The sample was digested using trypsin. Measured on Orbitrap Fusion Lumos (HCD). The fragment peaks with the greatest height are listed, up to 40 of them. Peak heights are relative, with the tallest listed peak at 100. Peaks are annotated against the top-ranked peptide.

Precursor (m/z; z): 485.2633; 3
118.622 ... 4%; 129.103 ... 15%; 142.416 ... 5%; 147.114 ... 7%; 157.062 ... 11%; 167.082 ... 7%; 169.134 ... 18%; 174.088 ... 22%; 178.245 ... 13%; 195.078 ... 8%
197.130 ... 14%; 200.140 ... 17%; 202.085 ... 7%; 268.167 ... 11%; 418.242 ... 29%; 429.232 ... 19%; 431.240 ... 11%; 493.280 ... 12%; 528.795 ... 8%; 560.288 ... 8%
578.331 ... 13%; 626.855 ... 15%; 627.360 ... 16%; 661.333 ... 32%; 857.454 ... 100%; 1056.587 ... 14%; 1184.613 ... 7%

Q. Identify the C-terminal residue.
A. Arginine, R.

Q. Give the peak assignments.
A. y3+ (431.240), y4+ (560.288), y5+ (661.333), y7+ (857.454), y7++ (429.232), y8++ (493.280), y9+ (1056.587), y9++ (528.795), y10++ (578.331), y11++ (626.855), y11+++ (418.242), b2+ (202.085), a2+ (174.088), int(PV-CO) (169.134), int(PV) (197.130), int(AK) (200.140), int(PVA) (268.167), y11++ isotope (627.360)

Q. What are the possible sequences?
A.
- NSPVAKPVTEQQR | high